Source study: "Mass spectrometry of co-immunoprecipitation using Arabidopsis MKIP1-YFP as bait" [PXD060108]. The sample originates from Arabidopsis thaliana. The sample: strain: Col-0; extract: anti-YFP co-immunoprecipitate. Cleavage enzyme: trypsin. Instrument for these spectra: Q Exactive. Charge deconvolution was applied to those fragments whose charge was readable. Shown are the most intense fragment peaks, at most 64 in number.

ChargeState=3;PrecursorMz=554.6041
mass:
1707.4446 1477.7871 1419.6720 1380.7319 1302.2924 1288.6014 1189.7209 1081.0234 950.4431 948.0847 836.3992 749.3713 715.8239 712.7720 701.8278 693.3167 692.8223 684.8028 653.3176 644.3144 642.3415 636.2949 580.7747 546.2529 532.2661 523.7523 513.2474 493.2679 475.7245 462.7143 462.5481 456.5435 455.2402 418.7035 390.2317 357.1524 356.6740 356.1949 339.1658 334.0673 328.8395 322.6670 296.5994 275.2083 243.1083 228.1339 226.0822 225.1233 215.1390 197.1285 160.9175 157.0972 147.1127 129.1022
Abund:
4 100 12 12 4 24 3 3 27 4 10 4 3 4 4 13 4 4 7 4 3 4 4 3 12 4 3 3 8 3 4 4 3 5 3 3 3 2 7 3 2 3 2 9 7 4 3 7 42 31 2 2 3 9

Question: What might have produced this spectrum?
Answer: ELNQNLNSSEEEKK
Certainty: 0.99
Next best: none found

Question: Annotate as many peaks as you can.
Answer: 147.11 [y_1+], 275.21 [y_2+], 749.37 [y_6+], 836.40 [y_7+], 418.70 [y_7++], 950.44 [y_8+], 475.72 [y_8++], 532.27 [y_9++], 653.32 [y_11++], 1419.67 [y_12+], 129.10 [y_1-H2O+], 322.67 [y_5-H2O++], 523.75 [y_9-NH3++], 580.77 [y_10-NH3++], 1288.60 [y_11-NH3+], 701.83 [y_12-NH3++], 225.12 [b_2-H2O+], 339.17 [b_3-H2O+], 215.14 [a_2+], 228.13 [internal-LN], 243.11 [internal-NQ], 356.19 [internal-LNQ], 357.15 [internal-NQN]

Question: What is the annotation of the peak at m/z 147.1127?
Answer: At m/z 147.1127: y_1+, corresponding to the last residue (K), charge 1+.

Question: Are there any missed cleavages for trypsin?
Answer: Missed sites: 1, after K13.

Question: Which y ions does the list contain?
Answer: y1, y2, y6, y7, y8, y9, y11 and y12.